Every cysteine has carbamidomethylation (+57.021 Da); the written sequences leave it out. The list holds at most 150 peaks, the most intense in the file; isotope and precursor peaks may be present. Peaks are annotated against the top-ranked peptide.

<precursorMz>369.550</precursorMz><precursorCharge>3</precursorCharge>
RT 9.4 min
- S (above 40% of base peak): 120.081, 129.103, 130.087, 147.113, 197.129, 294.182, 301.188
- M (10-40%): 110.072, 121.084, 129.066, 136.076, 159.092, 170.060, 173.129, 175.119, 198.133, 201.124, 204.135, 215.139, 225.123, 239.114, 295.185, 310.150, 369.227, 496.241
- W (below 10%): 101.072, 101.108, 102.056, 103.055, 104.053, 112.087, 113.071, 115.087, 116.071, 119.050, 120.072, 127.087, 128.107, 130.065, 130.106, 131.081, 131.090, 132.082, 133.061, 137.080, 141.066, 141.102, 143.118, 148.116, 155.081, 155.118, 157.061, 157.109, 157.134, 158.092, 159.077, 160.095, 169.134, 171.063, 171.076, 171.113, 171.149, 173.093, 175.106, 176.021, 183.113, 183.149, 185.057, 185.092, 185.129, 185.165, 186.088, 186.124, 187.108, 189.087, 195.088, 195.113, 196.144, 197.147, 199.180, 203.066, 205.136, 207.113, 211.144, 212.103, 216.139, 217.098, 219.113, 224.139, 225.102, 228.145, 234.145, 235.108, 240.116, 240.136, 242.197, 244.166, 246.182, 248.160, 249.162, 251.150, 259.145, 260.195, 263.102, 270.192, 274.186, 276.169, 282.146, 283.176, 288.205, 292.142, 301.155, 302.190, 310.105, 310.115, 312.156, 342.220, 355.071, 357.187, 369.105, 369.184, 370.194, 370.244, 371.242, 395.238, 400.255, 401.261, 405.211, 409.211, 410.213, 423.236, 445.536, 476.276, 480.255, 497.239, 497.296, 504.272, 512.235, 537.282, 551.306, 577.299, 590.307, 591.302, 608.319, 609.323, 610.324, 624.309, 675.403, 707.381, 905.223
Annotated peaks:
147.11: y1 +K
204.14: y2 +G
301.19: y3 +P
400.26: y4 +V
239.11: b2 +TH
310.15: b3 +A
423.24: b4 +L
480.26: b5 +G
608.32: b6 +Q
707.38: b7 +V
129.10: y1-H2O
130.09: y1-NH3
186.12: y2-H2O
187.11: y2-NH3
283.18: y3-H2O
292.14: b3-H2O
590.31: b6-H2O
395.24: a4
101.07: immonium Q
101.11: immonium K
110.07: immonium H
130.11: y1-H2O isotope
131.09: y1-NH3 isotope
148.12: y1 isotope
205.14: y2 isotope
240.12: b2 isotope
302.19: y3 isotope
401.26: y4 isotope
609.32: b6 isotope
Best candidate: THALGQVVPGK (0.99)
Calculated mass: 1105.6244 Da
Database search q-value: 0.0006
Measured neutral mass: 1105.628 Da

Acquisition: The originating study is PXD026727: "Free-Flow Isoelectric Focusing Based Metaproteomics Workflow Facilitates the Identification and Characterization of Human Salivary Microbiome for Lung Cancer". enzyme=trypsin. The instrument was Q Exactive Plus, and the fragmentation method was HCD.